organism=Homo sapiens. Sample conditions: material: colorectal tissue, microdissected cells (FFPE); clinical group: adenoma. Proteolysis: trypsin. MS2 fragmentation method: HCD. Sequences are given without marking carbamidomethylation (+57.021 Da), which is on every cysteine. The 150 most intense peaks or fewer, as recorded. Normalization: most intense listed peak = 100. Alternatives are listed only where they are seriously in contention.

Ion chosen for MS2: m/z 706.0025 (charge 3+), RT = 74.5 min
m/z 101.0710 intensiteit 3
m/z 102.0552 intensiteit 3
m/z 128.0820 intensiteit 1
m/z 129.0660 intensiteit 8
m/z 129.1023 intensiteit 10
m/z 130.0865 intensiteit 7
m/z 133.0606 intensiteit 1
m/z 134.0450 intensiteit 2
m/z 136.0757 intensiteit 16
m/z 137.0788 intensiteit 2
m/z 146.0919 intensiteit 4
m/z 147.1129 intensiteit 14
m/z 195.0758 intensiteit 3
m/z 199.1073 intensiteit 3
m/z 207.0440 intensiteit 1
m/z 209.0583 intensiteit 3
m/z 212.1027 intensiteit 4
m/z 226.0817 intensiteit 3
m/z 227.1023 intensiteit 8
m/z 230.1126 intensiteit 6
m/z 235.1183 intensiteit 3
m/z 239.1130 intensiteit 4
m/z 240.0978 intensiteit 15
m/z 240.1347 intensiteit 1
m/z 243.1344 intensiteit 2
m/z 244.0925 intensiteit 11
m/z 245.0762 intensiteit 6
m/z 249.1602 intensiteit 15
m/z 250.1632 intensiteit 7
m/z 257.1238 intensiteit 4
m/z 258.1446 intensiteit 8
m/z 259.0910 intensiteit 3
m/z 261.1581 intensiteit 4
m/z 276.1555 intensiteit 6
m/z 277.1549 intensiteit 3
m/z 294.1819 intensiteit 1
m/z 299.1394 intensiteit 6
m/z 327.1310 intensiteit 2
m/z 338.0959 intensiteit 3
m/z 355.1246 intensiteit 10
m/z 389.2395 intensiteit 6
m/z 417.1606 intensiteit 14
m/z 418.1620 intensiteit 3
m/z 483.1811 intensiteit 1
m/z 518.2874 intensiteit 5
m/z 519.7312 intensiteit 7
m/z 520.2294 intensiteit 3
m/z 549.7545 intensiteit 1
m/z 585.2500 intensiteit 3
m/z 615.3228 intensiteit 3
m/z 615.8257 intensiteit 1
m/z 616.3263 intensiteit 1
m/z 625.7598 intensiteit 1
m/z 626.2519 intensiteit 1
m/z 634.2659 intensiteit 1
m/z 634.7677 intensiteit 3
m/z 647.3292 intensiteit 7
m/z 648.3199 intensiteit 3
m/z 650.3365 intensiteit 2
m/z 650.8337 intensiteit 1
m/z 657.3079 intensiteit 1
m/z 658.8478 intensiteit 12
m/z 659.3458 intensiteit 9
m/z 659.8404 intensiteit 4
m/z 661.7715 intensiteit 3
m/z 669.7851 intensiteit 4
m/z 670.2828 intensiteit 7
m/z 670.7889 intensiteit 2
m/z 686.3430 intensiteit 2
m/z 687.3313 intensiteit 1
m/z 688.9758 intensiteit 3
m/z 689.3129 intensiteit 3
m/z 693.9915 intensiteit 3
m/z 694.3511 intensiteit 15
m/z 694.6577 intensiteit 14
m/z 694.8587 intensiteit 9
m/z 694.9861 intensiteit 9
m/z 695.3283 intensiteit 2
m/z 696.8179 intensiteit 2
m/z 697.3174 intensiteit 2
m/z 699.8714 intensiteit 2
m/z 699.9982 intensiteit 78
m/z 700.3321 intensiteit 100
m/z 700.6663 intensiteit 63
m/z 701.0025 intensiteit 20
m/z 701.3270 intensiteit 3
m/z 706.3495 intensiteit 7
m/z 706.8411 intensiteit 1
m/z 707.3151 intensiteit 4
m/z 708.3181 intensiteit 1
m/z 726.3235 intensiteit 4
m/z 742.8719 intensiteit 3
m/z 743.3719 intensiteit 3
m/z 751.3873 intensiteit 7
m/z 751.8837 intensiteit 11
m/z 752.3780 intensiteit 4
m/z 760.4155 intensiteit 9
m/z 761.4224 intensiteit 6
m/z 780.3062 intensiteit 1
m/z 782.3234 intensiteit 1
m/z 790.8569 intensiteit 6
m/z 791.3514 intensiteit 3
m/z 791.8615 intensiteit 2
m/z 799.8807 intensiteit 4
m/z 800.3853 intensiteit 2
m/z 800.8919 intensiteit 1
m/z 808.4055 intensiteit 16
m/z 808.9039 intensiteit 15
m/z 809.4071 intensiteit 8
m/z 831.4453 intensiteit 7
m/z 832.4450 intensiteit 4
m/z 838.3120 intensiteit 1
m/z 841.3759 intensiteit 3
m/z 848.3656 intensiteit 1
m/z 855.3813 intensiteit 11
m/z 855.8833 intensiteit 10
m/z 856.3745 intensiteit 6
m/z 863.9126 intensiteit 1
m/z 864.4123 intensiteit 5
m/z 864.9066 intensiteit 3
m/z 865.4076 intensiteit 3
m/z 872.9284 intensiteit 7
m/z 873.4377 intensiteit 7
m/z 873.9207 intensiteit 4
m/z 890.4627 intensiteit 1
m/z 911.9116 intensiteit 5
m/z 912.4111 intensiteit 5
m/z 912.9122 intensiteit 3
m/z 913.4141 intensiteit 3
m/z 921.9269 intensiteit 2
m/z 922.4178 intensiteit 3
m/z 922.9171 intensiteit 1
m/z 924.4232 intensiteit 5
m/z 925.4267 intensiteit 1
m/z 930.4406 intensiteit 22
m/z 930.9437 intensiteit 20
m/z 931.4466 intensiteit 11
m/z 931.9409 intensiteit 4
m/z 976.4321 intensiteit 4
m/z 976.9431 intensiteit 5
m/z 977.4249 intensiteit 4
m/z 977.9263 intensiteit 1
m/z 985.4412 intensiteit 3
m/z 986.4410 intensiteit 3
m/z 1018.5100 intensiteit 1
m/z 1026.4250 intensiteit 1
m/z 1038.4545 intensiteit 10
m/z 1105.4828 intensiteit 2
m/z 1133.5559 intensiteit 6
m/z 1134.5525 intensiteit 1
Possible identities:
1. QQDENNASRNQAIEELEK [0.99]
Modifications: none
Theoretical neutral mass: 2114.9829 Da
Mass error: +1.3 ppm
Annotated peaks: 700.33 is p-H2O(3+) isotope; 700.00 is p-H2O(3+); 700.67 is p-H2O(3+) 2nd isotope; 930.44 is y16(2+); 701.00 is p-H2O(3+) 3rd isotope; 930.94 is y16(2+) isotope; 808.41 is y14(2+); 240.10 is b2-NH3; 694.35 is y12(2+); 808.90 is y14(2+) isotope; 147.11 is y1; 658.85 is y11(2+); 931.45 is y16(2+) 2nd isotope; 751.88 is y13(2+) isotope; 244.09 is int(QD); 855.38 is b15-H2O(2+); 129.10 is y1-H2O; 855.88 is b15-H2O(2+) isotope; 355.12 is b3-NH3; 760.42 is y6; 659.35 is y11(2+) isotope; 694.86 is y12(2+) isotope; 809.41 is y14(2+) 2nd isotope; 258.14 is y2-H2O; 130.09 is y1-NH3; 873.44 is y15(2+) isotope; 670.28 is b12-NH3(2+); 831.45 is y7; 872.93 is y15(2+); 751.39 is y13(2+); 647.33 is y5; 276.16 is y2; 389.24 is y3; 245.08 is int(DE); 761.42 is y6 isotope; 790.86 is b14-H2O(2+); 518.29 is y4; 864.41 is y15-NH3(2+); 976.94 is b17-NH3(2+); 912.41 is b16-H2O(2+) isotope; 911.91 is b16-H2O(2+); 239.11 is b2-H2O; 799.88 is y14-NH3(2+); 669.79 is b12-H2O(2+); 726.32 is b13-H2O(2+); 257.12 is b2; 832.45 is y7 isotope; 931.94 is y16(2+) 3rd isotope; 976.43 is b17-H2O(2+); 864.91 is y15-NH3(2+) isotope; 101.07 is a1; 615.32 is y10(2+); 634.77 is b11-NH3(2+); 259.09 is int(EE); 912.91 is b16-H2O(2+) 2nd isotope; 102.06 is E immonium; 913.41 is b16-H2O(2+) 3rd isotope; 743.37 is y6-NH3; 791.35 is b14-H2O(2+) isotope; 985.44 is b17(2+); 865.41 is y15-NH3(2+) 2nd isotope; 742.87 is y13-NH3(2+); 243.13 is int(IE); 650.34 is y11-NH3(2+); 800.39 is y14-NH3(2+) isotope; 670.79 is b12-NH3(2+) isotope; 921.93 is y16-NH3(2+); 1026.43 is b9-NH3; 616.33 is y10(2+) 2nd isotope; 863.91 is y15-H2O(2+); 483.18 is b4-H2O; 634.27 is b11-H2O(2+); 650.83 is y11-NH3(2+) isotope; 800.89 is y14-NH3(2+) 2nd isotope; 615.83 is y10(2+) isotope